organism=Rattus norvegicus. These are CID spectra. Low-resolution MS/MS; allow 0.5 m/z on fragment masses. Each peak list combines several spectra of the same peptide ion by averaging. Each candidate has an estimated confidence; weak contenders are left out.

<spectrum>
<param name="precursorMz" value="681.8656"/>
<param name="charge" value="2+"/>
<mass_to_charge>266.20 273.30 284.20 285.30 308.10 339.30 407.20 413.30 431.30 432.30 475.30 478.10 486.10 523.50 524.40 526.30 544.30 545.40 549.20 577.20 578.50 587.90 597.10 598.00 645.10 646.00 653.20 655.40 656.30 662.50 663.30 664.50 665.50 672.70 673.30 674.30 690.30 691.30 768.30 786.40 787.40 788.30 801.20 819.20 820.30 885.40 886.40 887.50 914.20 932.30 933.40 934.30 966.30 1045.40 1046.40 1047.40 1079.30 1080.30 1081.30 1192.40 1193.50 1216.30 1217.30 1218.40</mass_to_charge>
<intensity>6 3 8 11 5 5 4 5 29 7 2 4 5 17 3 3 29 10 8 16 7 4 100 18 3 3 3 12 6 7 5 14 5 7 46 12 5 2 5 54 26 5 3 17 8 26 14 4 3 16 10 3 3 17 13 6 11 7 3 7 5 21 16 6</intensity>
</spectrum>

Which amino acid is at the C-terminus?
Lysine, i.e. K.

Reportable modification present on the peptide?
Yes - carbamidomethylation on C4.

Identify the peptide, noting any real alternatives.
GIFC[Carbamidomethyl]VIEIFHK [firm, 99%]

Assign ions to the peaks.
266.20 = y2-H2O, 284.20 = y2, 431.30 = y3, 432.30 = y3 M+1, 478.10 = b4, 523.50 = y8++, 526.30 = y4-H2O, 544.30 = y4, 545.40 = y4 M+1, 549.20 = a5, 577.20 = b5, 597.10 = y9++, 653.20 = y10++, 673.30 = y5, 674.30 = y5 M+1, 690.30 = b6, 691.30 = b6 M+1, 768.30 = y6-H2O, 786.40 = y6, 787.40 = y6 M+1, 801.20 = b7-H2O, 819.20 = b7, 820.30 = b7 M+1, 885.40 = y7, 886.40 = y7 M+1, 932.30 = b8, 933.40 = b8 M+1, 1045.40 = y8, 1046.40 = y8 M+1, 1079.30 = b9, 1080.30 = b9 M+1, 1192.40 = y9, 1193.50 = y9 M+1, 1216.30 = b10, 1217.30 = b10 M+1

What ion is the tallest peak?
Peak at m/z 597.10, assigned y9++: the last 9 residues (FCVIEIFHK), charge 2+.

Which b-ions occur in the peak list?
b4, b5, b6, b7, b8, b9 and b10.

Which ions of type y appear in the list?
y2, y3, y4, y5, y6, y7, y8, y9 and y10.

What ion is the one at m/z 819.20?
m/z: 819.20 | Ion: b7 | Description: the first 7 residues (GIFCVIE), charge 1+